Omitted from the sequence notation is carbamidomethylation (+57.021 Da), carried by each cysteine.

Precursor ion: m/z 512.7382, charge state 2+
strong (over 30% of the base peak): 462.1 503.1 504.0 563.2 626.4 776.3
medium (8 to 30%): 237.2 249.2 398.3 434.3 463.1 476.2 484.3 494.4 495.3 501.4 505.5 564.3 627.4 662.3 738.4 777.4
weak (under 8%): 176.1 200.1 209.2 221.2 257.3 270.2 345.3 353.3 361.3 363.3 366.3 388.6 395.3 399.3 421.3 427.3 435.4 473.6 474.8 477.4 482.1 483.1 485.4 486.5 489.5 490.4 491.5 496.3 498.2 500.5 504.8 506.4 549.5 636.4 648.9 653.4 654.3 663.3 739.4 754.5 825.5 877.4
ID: FTNVSDEGR - 99%
Modified residues: none
Molecular formula: C42H65N13O17
Explained intensity: 43%
Bonds covered: 6 of 8
Neutral mass: 1023.462 Da
Residues the ladder does not order: E7-R9
Peak annotations: {"y(3)": 361.3, "y(4)": 476.2, "y(5)": 563.2, "y(6)": 662.3, "y(7)": 776.3, "y(8)": 877.4, "b(2)": 249.2, "b(3)": 363.3, "b(4)": 462.1, "b(3)-H2O": 345.3, "a(2)": 221.2, "prec-H2O++": 504.0, "b(4) 13C": 463.1, "y(4) 13C": 477.4, "y(5) 13C": 564.3, "y(6) 13C": 663.3, "y(7) 13C": 777.4}

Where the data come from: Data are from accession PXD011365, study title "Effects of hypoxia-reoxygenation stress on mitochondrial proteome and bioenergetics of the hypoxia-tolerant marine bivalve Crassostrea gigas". Sample organism: Magallana gigas. Sample conditions: material: gill mitochondria; extract: phosphoprotein-enriched mitochondrial proteins. Protein cleavage by trypsin. Fragments were measured at unit resolution, so match them within 0.5 m/z.